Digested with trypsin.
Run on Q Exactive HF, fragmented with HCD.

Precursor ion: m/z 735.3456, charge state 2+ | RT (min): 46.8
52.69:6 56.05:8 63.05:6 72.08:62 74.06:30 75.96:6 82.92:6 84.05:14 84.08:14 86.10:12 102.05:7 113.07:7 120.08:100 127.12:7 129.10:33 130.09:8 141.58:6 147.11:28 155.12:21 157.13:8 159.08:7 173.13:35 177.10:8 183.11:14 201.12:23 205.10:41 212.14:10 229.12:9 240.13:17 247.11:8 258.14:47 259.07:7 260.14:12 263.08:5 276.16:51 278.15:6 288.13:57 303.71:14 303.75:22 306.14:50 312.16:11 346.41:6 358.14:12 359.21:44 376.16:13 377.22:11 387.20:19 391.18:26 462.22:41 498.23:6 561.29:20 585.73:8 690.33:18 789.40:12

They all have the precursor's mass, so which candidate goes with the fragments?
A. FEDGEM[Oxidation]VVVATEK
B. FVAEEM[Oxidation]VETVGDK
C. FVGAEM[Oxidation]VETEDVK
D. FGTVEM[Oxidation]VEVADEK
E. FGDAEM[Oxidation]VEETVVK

Candidate D. Series b and y, matched ions: 2 for A, 1 for B, 1 for C, 9 for D and 2 for E.

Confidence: 99%
Marked peaks: y1 at 147.11, y2 at 276.16, y3 at 391.18, y4 at 462.22, y5 at 561.29, y6 at 690.33, y7 at 789.40, b2 at 205.10, b3 at 306.14, y1-H2O at 129.10, y1-NH3 at 130.09, y2-H2O at 258.14, b3-H2O at 288.13, b4-H2O at 387.20, a2 at 177.10, a3 at 278.15, int GT at 159.08, int TV-CO at 173.13, int TV-H2O at 183.11, int TV at 201.12, int VE at 229.12, int M[Oxidation]V at 247.11, int VEM[Oxidation]-H2O at 358.14, int VEM[Oxidation] at 376.16, V immonium at 72.08, T immonium at 74.06, E-H2O immonium at 84.05, K-NH3 immonium at 84.08, E immonium at 102.05, F immonium at 120.08